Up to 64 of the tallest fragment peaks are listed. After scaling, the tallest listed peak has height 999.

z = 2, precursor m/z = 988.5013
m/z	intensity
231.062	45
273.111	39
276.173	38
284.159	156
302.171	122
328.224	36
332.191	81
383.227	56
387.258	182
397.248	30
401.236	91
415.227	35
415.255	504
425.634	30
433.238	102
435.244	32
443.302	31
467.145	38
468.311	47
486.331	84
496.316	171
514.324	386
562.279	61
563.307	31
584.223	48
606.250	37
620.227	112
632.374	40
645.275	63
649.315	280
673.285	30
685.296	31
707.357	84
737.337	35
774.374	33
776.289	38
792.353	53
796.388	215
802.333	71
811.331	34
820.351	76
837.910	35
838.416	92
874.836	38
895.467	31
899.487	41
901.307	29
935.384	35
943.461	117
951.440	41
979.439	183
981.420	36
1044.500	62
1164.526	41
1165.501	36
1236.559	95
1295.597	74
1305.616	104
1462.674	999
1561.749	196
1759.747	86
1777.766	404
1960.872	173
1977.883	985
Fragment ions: 707.357 = y6; 951.440 = y8 +DE; 1462.674 = y14; 1561.749 = y15 +V; 837.910 = y16(2+) +I; 302.171 = b3 +STI; 415.255 = b4 +I; 514.324 = b5 +V; 284.159 = b3-18; 397.248 = b4-18; 496.316 = b5-18; 387.258 = a4; 486.331 = a5; 328.224 = int(TII)
Peptide: STIIVPAGSAQDEGWAAFR
Confidence in the match: highly likely, 90%
Mass error: +4.1 ppm
Intensity explained: 40%
Cleavages seen: 5 of 18
Measured neutral mass: 1974.988 Da
Residues whose order the peaks leave open: S1-I3, P6-Q11, D12-E13, G14-R19
Probably mixed in: TVGGGDDAFNTFFSETGAGK, 2+, precursor 989.45. Ions: 332.191 = y4; 433.238 = y5; 562.279 = y6; 649.315 = y7; 796.388 = y8; 820.351 = b9; 1044.500 = y10; 1305.616 = y12; 1777.766 = y18

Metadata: Source species: Nicotiana benthamiana. Sample details: material: leaf; treatment: TurboID-EYFP-p14 (bait); extract: streptavidin enrichment of biotinylated proteins; dose: 200 µM biotin; time: 40 h post-infiltration plus 6 h biotin; method: timsTOF Pro 2, DDA. Cleavage enzyme: trypsin.